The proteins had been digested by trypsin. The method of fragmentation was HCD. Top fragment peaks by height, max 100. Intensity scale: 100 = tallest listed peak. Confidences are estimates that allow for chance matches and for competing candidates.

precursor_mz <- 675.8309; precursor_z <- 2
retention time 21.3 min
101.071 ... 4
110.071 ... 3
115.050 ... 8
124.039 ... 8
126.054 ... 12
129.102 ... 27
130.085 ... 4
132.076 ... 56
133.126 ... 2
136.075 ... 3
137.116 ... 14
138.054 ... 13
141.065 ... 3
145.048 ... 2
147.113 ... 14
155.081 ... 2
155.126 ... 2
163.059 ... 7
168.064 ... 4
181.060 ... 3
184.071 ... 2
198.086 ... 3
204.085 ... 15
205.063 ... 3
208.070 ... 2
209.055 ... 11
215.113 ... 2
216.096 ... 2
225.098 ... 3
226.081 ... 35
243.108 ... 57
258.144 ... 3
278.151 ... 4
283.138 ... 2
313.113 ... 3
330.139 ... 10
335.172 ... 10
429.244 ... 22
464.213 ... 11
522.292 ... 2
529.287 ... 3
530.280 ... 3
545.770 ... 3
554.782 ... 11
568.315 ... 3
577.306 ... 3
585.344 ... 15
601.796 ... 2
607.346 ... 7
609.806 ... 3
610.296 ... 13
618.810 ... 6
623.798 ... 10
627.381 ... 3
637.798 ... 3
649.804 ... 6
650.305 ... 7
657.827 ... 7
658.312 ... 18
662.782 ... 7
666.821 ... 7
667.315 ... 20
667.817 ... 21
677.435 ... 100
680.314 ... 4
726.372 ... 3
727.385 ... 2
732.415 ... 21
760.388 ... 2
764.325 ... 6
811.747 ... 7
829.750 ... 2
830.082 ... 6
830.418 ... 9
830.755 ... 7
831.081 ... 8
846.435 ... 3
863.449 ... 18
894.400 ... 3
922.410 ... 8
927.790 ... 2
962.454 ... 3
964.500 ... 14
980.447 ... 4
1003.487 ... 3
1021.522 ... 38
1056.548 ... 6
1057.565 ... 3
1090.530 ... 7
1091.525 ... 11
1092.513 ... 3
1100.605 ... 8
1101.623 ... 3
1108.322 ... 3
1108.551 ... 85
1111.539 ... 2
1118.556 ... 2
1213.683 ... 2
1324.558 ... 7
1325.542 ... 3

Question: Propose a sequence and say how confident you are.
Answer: {"NQSGTMFRPGQK": "very strong"}

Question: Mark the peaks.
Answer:
* 1108.551 = y10
* 243.108 = b2
* 1021.522 = y9
* 226.081 = b2-NH3
* 129.102 = y1-H2O
* 429.244 = y4
* 667.817 = p-NH3++ isotope
* 732.415 = y6
* 667.315 = p-NH3++
* 863.449 = y7
* 585.344 = y5
* 147.113 = y1
* 964.500 = y8
* 610.296 = y11-NH3++
* 1091.525 = y10-NH3
* 554.782 = y10++
* 330.139 = b3
* 922.410 = b8
* 666.821 = p-H2O++
* 618.810 = y11++
* 101.071 = imm Q
* 130.085 = y1-NH3
* 198.086 = internal QS-H2O
* 225.098 = b2-H2O
* 846.435 = y7-NH3
* 313.113 = b3-NH3
* 609.806 = y11-H2O++
* 568.315 = y5-NH3
* 545.770 = y10-H2O++
* 258.144 = y2-NH3
* 215.113 = a2
* 283.138 = internal PGQ
* 216.096 = internal QS
* 155.081 = internal PG

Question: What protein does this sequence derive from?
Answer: Peroxisomal ATPase PEX1 (PEX1, O43933), residues 1268 to 1279.

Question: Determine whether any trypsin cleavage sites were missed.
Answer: No missed sites.

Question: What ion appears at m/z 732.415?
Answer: m/z 732.415: y6, the last 6 residues (FRPGQK), charge 1+.